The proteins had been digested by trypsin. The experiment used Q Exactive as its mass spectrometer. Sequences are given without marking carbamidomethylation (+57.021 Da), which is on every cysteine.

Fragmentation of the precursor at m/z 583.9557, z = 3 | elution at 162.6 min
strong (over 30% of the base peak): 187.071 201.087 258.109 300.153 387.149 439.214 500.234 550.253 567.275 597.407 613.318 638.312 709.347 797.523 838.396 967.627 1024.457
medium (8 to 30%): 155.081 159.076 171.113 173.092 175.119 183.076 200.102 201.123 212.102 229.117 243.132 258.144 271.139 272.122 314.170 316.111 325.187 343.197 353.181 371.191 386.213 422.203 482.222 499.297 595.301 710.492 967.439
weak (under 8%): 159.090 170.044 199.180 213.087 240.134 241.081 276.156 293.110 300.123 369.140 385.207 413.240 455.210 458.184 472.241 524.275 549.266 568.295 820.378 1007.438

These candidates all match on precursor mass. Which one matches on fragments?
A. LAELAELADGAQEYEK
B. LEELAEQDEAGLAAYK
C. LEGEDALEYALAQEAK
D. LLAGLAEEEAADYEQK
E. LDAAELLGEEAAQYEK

Candidate E, LDAAELLGEEAAQYEK. Matched ions (b and y): 3 for A, 1 for B, 3 for C, 1 for D and 13 for E.

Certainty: 0.99
Explained peaks: 159.08 [int. DA-CO] | 171.11 [int. LG] | 173.09 [int. AE-CO] | 183.08 [int. AE-H2O] | 187.07 [int. DA] | 200.10 [int. AQ] | 201.09 [int. AE] | 201.12 [a2] | 229.12 [b2] | 243.13 [int. EL] | 258.11 [int. DAA] | 258.14 [y2-H2O] | 271.14 [int. AAQ] | 272.12 [int. AAE] | 276.16 [y2] | 293.11 [int. YE] | 300.15 [b3] | 314.17 [int. AEL] | 316.11 [int. GEE] | 343.20 [a4] | 353.18 [b4-H2O] | 371.19 [b4] | 385.21 [int. AAEL] | 387.15 [int. DAAE] | 413.24 [int. ELLG] | 439.21 [y3] | 472.24 [a5] | 482.22 [b5-H2O] | 500.23 [b5] | 549.27 [y4-H2O] | 550.25 [y4-NH3] | 567.28 [y4] | 595.30 [b6-H2O] | 613.32 [b6] | 638.31 [y5] | 709.35 [y6] | 820.38 [y7-H2O] | 838.40 [y7] | 967.44 [y8] | 1007.44 [y9-NH3] | 1024.46 [y9]